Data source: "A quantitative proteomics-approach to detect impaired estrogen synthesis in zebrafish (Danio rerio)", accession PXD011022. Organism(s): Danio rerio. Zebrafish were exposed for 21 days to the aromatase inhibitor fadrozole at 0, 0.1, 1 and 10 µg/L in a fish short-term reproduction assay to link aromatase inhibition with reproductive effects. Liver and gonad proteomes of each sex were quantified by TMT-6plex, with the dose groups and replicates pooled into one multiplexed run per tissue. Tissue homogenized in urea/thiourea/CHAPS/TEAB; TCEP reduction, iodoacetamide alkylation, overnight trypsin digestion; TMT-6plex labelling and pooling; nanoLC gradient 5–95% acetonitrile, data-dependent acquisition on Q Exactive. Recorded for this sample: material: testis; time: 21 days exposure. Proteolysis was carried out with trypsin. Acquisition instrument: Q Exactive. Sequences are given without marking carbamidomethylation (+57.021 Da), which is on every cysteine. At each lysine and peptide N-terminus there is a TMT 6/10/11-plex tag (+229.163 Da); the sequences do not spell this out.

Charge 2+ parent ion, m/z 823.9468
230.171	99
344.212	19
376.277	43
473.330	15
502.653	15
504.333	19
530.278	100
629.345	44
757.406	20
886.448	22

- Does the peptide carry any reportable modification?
  No reportable modification.

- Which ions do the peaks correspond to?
  y(1) (376.277), y(2) (504.333), b(1) (344.212), b(3) (530.278), b(4) (629.345), b(5) (757.406), b(6) (886.448), cleaved tag (230.171)

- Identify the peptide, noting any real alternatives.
  NADVQEAWQK - firm, 99%

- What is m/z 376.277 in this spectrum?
  The ion y(1) gives the peak at m/z 376.277; it corresponds to the last residue (K), charge 1+.

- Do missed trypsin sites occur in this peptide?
  No missed sites.

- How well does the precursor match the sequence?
  With a calculated m/z of 823.9488, the error comes to -2.4 ppm.